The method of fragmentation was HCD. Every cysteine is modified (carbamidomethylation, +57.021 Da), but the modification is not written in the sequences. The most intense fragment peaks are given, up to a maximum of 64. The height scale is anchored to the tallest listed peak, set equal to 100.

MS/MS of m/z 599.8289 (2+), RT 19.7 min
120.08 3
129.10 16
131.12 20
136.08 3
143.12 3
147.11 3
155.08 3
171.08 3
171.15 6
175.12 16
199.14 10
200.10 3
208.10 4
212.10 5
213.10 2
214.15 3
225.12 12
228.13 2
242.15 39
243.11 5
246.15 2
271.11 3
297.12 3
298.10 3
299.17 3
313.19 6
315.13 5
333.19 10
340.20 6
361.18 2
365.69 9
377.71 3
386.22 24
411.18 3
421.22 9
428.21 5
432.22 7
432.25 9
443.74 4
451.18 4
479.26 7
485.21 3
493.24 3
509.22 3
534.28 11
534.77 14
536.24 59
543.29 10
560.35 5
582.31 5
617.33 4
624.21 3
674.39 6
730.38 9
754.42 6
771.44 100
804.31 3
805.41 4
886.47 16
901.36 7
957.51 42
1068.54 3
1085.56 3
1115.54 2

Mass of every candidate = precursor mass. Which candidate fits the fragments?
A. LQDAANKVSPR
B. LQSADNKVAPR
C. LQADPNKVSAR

Candidate C. Matching b and y ions: 9 for A, 6 for B and 17 for C.

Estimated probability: 0.99
Peak annotations: 175.12 y1 | 246.15 y2 | 333.19 y3 | 432.25 y4 | 560.35 y5 | 674.39 y6 | 771.44 y7 | 386.22 y7++ | 886.47 y8 | 443.74 y8++ | 957.51 y9 | 479.26 y9++ | 1085.56 y10 | 543.29 y10++ | 242.15 b2 | 313.19 b3 | 428.21 b4 | 754.42 y7-NH3 | 377.71 y7-NH3++ | 1068.54 y10-NH3 | 534.28 y10-H2O++ | 534.77 y10-NH3++ | 225.12 b2-NH3 | 411.18 b4-NH3 | 214.15 a2 | 200.10 internal QA | 212.10 internal PN | 315.13 internal QAD | 340.20 internal PNK